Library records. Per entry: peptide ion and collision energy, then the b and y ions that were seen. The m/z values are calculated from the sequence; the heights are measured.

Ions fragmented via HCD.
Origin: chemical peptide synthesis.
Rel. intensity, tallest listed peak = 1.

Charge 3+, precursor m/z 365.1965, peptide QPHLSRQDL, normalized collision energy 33
1) 132.102|0.220 <y1>
2) 226.119|0.010 <b2>
3) 247.129|0.050 <y2>
4) 360.201|0.110 <b6(2+)>
5) 363.178|0.030 <b3>
6) 375.187|0.010 <y3>
7) 434.735|0.140 <y7(2+)>
8) 481.744|0.030 <b8(2+)>
9) 483.262|0.030 <y8(2+)>
10) 531.289|0.120 <y4>
11) 563.294|0.030 <b5>
12) 618.321|1.000 <y5>
13) 731.405|0.480 <y6>
14) 868.464|0.140 <y7>

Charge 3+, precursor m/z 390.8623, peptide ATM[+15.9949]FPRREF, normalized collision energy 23
1) 173.092|0.080 <b2>
2) 352.696|0.020 <y5(2+)>
3) 426.230|0.120 <y6(2+)>
4) 499.747|0.850 <y7(2+)>
5) 550.271|1.000 <y8(2+)>

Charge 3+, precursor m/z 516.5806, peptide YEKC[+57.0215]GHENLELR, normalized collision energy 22
1) 175.119|0.040 <y1>
2) 288.203|0.080 <y2>
3) 293.113|0.250 <b2>
4) 387.211|0.020 <y6(2+)>
5) 388.163|0.150 <b6(2+)>
6) 417.246|0.070 <y3>
7) 452.685|0.160 <b7(2+)>
8) 455.741|0.050 <y7(2+)>
9) 484.251|0.060 <y8(2+)>
10) 509.706|0.110 <b8(2+)>
11) 530.330|0.070 <y4>
12) 564.267|0.260 <y9(2+)>
13) 566.248|0.080 <b9(2+)>
14) 628.314|1.000 <y10(2+)>
15) 630.769|0.100 <b10(2+)>
16) 644.373|0.140 <y5>
17) 687.311|0.030 <b11(2+)>
18) 692.836|0.230 <y11(2+)>
19) 773.415|0.100 <y6>
20) 775.319|0.040 <b6>